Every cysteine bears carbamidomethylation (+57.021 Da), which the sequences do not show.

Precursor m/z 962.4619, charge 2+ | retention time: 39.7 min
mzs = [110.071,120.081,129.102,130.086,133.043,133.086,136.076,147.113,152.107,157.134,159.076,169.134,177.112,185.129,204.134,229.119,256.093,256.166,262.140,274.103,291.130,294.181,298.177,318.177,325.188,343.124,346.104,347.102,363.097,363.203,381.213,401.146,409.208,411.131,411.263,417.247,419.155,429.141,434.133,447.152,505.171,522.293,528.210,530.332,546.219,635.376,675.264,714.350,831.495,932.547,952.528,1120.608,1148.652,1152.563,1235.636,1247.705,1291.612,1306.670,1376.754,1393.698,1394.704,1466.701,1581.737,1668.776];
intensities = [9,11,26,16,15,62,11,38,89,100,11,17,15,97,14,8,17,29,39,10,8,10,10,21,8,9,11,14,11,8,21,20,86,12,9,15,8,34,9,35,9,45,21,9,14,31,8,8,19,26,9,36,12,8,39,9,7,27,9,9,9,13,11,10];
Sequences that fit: {"AIASDCADGMTK[Crotonyl]LIFDK": "99%"}
Modified residues: crotonylation on K12
Formula: C83H134N20O28S2
Calculated mass: 1922.9118 Da
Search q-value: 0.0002
Source protein: Dihydrolipoyl dehydrogenase (lpdA, P0A9P2)
Residues: 387-403
Order taken from the database: A1-I2, G9-M10
Labelled peaks:
| m/z | ion |
|---|---|
| 120.081 | imm(F) |
| 129.102 | y1-H2O+ |
| 130.086 | y1-NH3+ |
| 133.043 | imm(C(cam)) |
| 147.113 | y1+ |
| 157.134 | a2+ |
| 159.076 | int(AS) |
| 185.129 | b2+ |
| 256.093 | int(ASD-H2O) |
| 256.166 | b3+ |
| 262.140 | y2+ |
| 274.103 | int(ASD) |
| 298.177 | int(TK[Crotonyl]) |
| 325.188 | b4-H2O+ |
| 347.102 | int(DCA) |
| 363.097 | int(SDC) |
| 409.208 | y3+ |
| 411.263 | int(TK[Crotonyl]L) |
| 434.133 | int(ASDC) |
| 522.293 | y4+ |
| 635.376 | y5+ |
| 831.495 | y6+ |
| 932.547 | y7+ |
| 1120.608 | y9+ |
| 1235.636 | y10+ |
| 1306.670 | y11+ |
| 1466.701 | y12+ |
| 1581.737 | y13+ |
| 1668.776 | y14+ |

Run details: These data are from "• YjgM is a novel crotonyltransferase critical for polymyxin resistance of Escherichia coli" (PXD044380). The sample comes from Escherichia coli. Sample details: material: whole-cell protein; genotype: wild type; extract: crotonyl-lysine peptide enrichment. Cleaved with trypsin. Recorded with HCD fragmentation (instrument: Q Exactive).